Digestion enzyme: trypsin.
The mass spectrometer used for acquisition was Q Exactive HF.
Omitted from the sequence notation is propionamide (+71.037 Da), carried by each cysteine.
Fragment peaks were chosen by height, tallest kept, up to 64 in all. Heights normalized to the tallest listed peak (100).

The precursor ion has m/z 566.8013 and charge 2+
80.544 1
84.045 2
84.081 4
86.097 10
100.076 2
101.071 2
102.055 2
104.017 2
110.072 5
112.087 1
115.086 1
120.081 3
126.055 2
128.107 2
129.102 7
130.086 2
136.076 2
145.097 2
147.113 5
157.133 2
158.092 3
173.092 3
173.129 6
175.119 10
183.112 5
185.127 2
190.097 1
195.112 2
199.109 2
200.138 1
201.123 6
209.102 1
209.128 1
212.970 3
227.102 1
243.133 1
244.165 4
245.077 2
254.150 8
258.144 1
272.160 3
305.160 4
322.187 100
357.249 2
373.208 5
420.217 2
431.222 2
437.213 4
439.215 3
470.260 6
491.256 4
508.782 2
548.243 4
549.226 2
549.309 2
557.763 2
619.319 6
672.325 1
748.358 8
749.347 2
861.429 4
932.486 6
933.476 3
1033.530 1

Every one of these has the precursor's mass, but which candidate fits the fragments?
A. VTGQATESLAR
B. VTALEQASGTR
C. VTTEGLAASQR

Candidate B. Ion types: b and y; matched: 5 for A, 11 for B and 5 for C.

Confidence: high, 99%
Fragment ions: 84.045 = E-H2O immonium; 86.097 = L/I immonium; 101.071 = Q immonium; 102.055 = E immonium; 112.087 = R-NH3 immonium; 158.092 = y1-NH3; 173.129 = a2; 175.119 = y1; 183.112 = b2-H2O; 201.123 = b2; 244.165 = a3; 254.150 = b3-H2O; 272.160 = b3; 420.217 = y4; 431.222 = y8++; 491.256 = y5; 619.319 = y6; 748.358 = y7; 861.429 = y8; 932.486 = y9; 1033.530 = y10